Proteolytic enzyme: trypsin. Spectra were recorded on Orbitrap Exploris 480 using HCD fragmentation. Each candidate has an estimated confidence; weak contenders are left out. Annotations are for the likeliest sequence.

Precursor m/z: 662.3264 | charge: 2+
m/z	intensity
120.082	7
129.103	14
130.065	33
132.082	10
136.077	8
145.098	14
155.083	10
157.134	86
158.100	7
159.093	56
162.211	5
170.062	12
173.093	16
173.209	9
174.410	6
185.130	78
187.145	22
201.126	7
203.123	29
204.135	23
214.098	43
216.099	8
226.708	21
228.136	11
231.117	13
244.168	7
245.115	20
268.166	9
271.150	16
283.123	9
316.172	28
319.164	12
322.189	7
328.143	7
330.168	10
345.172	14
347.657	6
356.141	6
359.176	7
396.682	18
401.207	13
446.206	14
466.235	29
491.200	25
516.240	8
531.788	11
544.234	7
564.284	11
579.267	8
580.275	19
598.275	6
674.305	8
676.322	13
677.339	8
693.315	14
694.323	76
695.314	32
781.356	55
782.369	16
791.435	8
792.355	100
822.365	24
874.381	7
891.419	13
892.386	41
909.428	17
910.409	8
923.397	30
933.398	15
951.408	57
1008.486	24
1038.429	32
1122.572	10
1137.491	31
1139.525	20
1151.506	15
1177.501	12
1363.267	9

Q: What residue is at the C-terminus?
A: Lysine, i.e. K.

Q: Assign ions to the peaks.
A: F immonium 120.082, y1-H2O 129.103, a2 157.134, b2 185.130, y2 204.135, b3 316.172, y3 319.164, internal-MVQ 359.176, y8-H2O 2+ 446.206, y4 466.235, internal-PMFD 491.200, y5-H2O 579.267, y6-H2O 676.322, y6 694.323, y7 781.356, y8-H2O 891.419, y8-NH3 892.386, y8 909.428, y9 1008.486, y10 1139.525

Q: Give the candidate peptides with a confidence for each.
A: {"AIMVQSPMFDGK": 0.99}

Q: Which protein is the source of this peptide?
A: Poly [ADP-ribose] polymerase 1 (PARP1, P09874), residues 36 to 47.